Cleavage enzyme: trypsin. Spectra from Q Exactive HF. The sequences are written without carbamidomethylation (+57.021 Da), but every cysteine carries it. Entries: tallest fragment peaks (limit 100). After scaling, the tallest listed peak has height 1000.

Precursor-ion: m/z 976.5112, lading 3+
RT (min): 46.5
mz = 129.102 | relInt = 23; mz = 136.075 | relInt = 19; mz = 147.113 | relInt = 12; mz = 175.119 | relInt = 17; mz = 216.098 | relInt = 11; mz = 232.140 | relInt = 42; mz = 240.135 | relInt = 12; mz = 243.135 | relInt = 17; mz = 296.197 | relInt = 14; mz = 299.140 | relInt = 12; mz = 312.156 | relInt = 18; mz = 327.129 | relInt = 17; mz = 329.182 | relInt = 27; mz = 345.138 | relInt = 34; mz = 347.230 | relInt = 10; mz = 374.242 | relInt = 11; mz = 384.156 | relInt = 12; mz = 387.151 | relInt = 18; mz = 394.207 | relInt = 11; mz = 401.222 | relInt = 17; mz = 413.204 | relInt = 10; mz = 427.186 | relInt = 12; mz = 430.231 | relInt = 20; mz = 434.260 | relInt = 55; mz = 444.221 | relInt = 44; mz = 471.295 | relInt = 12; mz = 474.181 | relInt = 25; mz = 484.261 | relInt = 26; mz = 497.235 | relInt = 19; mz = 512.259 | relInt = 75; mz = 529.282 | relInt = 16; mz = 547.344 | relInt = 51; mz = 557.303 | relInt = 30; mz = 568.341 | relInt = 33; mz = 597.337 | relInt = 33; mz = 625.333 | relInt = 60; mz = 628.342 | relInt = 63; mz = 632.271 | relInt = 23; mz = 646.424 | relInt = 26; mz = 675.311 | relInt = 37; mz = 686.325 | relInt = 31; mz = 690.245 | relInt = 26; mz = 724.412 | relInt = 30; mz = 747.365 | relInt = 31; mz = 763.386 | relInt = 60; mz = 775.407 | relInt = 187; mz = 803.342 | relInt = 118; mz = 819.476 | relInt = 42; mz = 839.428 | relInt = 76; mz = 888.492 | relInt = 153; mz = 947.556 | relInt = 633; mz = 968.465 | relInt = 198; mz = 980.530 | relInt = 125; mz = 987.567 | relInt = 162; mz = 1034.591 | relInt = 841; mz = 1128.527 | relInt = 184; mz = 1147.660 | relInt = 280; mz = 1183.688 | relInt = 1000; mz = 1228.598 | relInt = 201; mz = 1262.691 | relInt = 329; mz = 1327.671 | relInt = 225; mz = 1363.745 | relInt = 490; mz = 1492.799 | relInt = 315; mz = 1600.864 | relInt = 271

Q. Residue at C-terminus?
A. Arginine, symbol R.

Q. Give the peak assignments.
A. 1183.688 = y11 | 1600.864 = y15 | 1327.671 = b11 | 1228.598 = b10 | 968.465 = b8 | 775.407 = y7 | 987.567 = y9 | 888.492 = y8 | 980.530 = y18^2 | 839.428 = b7 | 628.342 = y6 | 625.333 = b5 | 444.221 = y4 | 232.140 = y2 | 597.337 = a5 | 724.412 = b6 | 557.303 = y5 | 136.075 = Imm-Y | 175.119 = y1 | 296.197 = int(PVV) | 427.186 = y4-NH3 | 384.156 = int(GYY)

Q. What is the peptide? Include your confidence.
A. {"KGYYIVDEPYVSSDKPVVLFAIPDGR": 0.99}